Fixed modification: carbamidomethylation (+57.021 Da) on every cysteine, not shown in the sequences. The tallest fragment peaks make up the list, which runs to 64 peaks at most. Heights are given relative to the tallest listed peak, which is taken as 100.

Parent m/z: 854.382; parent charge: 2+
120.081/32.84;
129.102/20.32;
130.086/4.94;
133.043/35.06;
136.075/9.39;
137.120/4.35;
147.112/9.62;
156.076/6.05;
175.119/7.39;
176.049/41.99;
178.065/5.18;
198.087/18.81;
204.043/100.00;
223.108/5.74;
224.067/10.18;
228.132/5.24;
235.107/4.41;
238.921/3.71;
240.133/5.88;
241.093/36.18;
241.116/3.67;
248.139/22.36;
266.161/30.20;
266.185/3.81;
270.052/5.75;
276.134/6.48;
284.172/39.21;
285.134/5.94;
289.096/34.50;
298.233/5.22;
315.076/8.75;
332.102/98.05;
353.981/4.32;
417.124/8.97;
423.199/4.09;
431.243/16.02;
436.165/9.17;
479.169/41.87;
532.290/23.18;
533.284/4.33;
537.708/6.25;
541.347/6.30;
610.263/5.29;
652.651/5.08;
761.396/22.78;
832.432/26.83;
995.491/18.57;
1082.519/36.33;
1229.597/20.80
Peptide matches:
1) [Carbamyl]-CQFFSYATQTFHK 99%
Protein match: Plasma kallikrein (KLKB1, P03952) | Position in protein: 147-159 | Taxon: Homo sapiens | Observed mass: 1706.749 Da
Ions assigned: 147.11: y_1 +K, 284.17: y_2 +H, 431.24: y_3 +F, 532.29: y_4 +T, 761.40: y_6 +TQ, 832.43: y_7 +A, 995.49: y_8 +Y, 1082.52: y_9 +S, 1229.60: y_10 +F, 204.04: b_1 +[Carbamyl]-C, 332.10: b_2 +Q, 479.17: b_3 +F, 129.10: y_1-18, 130.09: y_1-17, 266.16: y_2-18, 315.08: b_2-17, 176.05: a_1, 235.11: int. FS, 248.14: int. QF-28, 276.13: int. QF, 285.13: int. FH, 120.08: immonium F, 133.04: immonium C(cam), 136.08: immonium Y

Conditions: Derived from Homo sapiens. Conditions of this sample: material: lung tissue; clinical group: lung squamous cell carcinoma tumor; method: label-free LC-MS/MS, Q Exactive, basic reversed-phase fractionation; fraction: bRPLC fraction 10. The peptides result from digestion with trypsin. The peptide ions were fragmented by HCD.